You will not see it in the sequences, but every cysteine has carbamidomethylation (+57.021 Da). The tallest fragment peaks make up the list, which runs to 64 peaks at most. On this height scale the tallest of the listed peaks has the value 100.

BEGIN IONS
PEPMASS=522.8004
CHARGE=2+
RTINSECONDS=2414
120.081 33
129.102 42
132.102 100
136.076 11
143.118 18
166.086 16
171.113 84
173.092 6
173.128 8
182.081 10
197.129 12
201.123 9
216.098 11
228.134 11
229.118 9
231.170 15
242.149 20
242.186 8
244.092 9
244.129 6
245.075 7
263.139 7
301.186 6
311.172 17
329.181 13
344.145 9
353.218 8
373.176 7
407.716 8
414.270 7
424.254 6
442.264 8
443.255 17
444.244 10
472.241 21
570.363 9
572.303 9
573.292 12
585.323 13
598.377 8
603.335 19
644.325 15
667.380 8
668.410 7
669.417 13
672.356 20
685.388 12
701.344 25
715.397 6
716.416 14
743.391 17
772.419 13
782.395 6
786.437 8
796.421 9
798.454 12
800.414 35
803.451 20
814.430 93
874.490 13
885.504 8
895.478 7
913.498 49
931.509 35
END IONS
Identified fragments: 132.10 is y1, 143.12 is a2, 171.11 is b2, 173.13 is int(SL-CO), 201.12 is int(SL), 216.10 is int(GAS), 229.12 is int(EV), 231.17 is y2, 242.15 is b3, 242.19 is int(LK), 244.13 is int(KD), 245.08 is int(DE), 301.19 is a4, 311.17 is b4-H2O, 329.18 is b4, 344.15 is int(DEV), 407.72 is b8^2, 414.27 is a5, 424.25 is b5-H2O, 442.26 is b5, 444.24 is int(SLKD), 472.24 is int(KDEV), 570.36 is b6, 585.32 is y5-H2O, 603.34 is y5, 667.38 is b7-H2O, 685.39 is b7, 716.42 is y6, 786.44 is a8, 796.42 is b8-H2O, 803.45 is y7, 814.43 is b8, 874.49 is y8, 885.50 is a9, 913.50 is b9, 931.51 is y9
Shortlist:
1) LGASLKDEVL, probability 99%
Mods: none
Molecular formula: C46H81N11O16
Monoisotopic mass: 1043.5863 Da
Precursor mass error: -0.0 ppm
Explained intensity: 64%
Bond coverage: 9 of 9
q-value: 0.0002
Taxon: Homo sapiens
Precursor neutral mass: 1043.586 Da
Residues whose order the peaks leave open: none

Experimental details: The sample was taken from Homo sapiens. Sample conditions: strain: HEK 293T; extract: chymotrypsin digest. Proteins were proteolysed with chymotrypsin. These are HCD spectra acquired on Q Exactive.